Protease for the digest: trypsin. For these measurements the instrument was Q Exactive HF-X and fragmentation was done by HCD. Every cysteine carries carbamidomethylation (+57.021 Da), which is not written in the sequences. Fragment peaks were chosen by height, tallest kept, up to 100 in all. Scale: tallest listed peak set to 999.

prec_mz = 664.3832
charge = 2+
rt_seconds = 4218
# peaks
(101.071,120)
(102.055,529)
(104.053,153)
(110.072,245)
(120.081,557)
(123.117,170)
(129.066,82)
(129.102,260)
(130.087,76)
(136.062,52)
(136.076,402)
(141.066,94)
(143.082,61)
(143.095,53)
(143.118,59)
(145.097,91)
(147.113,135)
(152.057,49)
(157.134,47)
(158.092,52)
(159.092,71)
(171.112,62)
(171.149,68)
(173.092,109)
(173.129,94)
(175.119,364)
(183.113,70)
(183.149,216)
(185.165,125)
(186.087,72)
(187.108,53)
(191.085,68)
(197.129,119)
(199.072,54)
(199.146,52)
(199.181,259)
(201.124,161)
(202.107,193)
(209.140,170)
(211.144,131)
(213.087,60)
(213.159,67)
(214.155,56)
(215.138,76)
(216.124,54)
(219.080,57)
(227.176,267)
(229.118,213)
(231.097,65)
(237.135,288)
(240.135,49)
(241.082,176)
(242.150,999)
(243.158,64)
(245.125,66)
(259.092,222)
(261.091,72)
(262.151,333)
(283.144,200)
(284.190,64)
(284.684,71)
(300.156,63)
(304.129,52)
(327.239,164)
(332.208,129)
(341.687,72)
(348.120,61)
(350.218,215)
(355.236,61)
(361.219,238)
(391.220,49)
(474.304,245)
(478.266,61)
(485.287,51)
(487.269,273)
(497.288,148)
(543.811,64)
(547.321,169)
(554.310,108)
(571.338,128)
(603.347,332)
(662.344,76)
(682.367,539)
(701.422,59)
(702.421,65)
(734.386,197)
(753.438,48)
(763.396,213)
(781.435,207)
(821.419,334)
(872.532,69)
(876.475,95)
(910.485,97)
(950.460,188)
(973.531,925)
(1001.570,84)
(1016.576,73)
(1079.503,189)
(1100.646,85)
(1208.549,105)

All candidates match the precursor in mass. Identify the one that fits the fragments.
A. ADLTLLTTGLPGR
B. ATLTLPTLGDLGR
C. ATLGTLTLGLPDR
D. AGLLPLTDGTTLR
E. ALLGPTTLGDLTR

The answer is AGLLPLTDGTTLR, option D. Matching b and y ions: 2 for A, 2 for B, 2 for C, 11 for D and 5 for E.

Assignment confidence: 99%
Peaks accounted for: 101.071: a2; 129.066: b2; 158.092: y1-NH3; 175.119: y1; 214.155: a3; 242.150: b3; 327.239: a4; 355.236: b4; 478.266: y9-H2O++; 487.269: y9++; 543.811: y10++; 547.321: y5; 662.344: y6; 763.396: y7; 876.475: y8; 973.531: y9
Likely also present: HVIFGQVEEESMELVSR, 3+, precursor 663.66. Ions: 237.135: b2; 262.151: y2; 350.218: b3; 361.219: y3; 474.304: y4; 497.288: b4; 554.310: b5; 603.347: y5; 682.367: b6; 734.386: y6; 781.435: b7; 821.419: y7; 950.460: y8; 1079.503: y9; 1208.549: y10